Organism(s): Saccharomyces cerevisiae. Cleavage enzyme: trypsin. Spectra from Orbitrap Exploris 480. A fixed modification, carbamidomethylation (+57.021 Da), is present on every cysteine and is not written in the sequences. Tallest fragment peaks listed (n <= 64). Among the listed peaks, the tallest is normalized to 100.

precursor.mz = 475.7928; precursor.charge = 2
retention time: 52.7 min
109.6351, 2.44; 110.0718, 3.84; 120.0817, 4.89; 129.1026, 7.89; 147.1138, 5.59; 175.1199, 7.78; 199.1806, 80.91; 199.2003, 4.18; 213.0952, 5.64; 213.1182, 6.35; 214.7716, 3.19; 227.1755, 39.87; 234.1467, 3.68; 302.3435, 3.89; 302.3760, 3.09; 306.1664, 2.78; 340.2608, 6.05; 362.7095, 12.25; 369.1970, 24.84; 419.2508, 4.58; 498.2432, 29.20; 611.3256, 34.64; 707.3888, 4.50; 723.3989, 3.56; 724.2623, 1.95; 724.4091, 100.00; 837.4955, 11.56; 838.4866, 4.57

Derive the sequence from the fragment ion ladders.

For precursor m/z 475.7928 and charge 2+: neutral mass 949.571 Da.

Reading the y ions from the C-terminus, with water plus a proton (19.018) as the start:
y1 175.1199: +156.1021 = R
y3 369.1970: +194.0771 = tentatively G + H, order unknown
y4 498.2432: +129.0462 = E
y5 611.3256: +113.0824 = L/I
y6 724.4091: +113.0835 = L/I
y7 837.4955: +113.0864 = L/I
Last y -> MH+ (whole peptide): 113.08 = L/I

b-ion series, N-terminus onward, starting at 1.007 (a proton):
b2 227.1755: +226.1682 = a gap consistent with L/I + L/I
b3 340.2608: +113.0853 = L/I

These steps get as far as LLLLE<194.0771>R, leaving the gaps open. Read L as L or I.

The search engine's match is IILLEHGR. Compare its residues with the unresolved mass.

HG accounts for the 194.0771 gap (calc. 194.080).
Calculated mass 949.571 Da; observed 949.571 Da.

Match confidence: very high
Peak annotations: 110.0718 [Imm-H], 175.1199 [y1], 199.1806 [a2], 227.1755 [b2], 306.1664 [y5^2], 340.2608 [b3], 362.7095 [y6^2], 369.1970 [y3], 419.2508 [y7^2], 498.2432 [y4], 611.3256 [y5], 707.3888 [y6-17], 724.4091 [y6], 837.4955 [y7]